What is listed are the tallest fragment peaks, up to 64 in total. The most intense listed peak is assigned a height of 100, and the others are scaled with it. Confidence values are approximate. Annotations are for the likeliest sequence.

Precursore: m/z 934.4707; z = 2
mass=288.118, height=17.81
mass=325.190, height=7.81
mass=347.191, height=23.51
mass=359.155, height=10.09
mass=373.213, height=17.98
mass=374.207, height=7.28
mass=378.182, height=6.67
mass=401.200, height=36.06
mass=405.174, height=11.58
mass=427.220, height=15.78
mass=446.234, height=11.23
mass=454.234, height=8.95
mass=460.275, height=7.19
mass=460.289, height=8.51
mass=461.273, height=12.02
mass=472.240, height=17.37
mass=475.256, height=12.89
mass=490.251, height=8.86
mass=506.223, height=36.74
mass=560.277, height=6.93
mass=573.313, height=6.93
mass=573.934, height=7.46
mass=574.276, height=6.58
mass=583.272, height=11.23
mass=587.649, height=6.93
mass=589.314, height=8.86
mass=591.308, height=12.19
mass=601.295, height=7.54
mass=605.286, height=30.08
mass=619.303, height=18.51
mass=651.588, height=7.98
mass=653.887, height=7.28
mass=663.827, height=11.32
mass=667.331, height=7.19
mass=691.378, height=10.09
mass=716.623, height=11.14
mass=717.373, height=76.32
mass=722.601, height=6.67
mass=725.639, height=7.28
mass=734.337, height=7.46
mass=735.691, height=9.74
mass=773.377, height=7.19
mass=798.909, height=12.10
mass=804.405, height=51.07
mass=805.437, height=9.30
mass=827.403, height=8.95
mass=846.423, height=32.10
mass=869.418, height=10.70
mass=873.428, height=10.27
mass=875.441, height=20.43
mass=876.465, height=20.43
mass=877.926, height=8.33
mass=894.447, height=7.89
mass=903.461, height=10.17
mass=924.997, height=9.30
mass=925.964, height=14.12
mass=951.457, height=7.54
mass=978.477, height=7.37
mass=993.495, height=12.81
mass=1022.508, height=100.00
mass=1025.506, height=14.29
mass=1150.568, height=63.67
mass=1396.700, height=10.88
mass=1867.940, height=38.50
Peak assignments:
internal TGE	288.118
y3	347.191
internal TGEA	359.155
b4	401.200
internal GEAF	405.174
internal AFVQ	446.234
y4	460.275
b5	472.240
y5	589.314
a6	591.308
b6-18	601.295
b6	619.303
y6	717.373
y7	804.405
y15^2	827.403
b8	846.423
y16-17^2	869.418
y8	875.441
y16^2	877.926
prec-17^2	925.964
b9	993.495
y9	1022.508
y10	1150.568
y12	1396.700
prec	1867.940
Top hit: ITGEAFVQFASQELAEK
ID confidence: 99%
Runners-up: none close
Modifications: none; Precursor mass error: -5.1 ppm; Backbone bonds with an ion: 13 of 16; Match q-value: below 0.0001; Source protein: Heterogeneous nuclear ribonucleoprotein F (HNRNPF, Q5E9J1); Protein positions: 151-167; Organism: Bos taurus; Neutral mass: 1866.927 Da; Residues the ladder does not order: G3-E4, A15-K17

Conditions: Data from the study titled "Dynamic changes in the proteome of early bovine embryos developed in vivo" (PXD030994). Sample from Bos taurus. Experimental condition: strain: Holstein (donor dams); material: pooled embryos; setting: developed in vivo; time: 8-12 cell stage. Proteins were subjected to digestion with trypsin. Instrument: timsTOF Pro.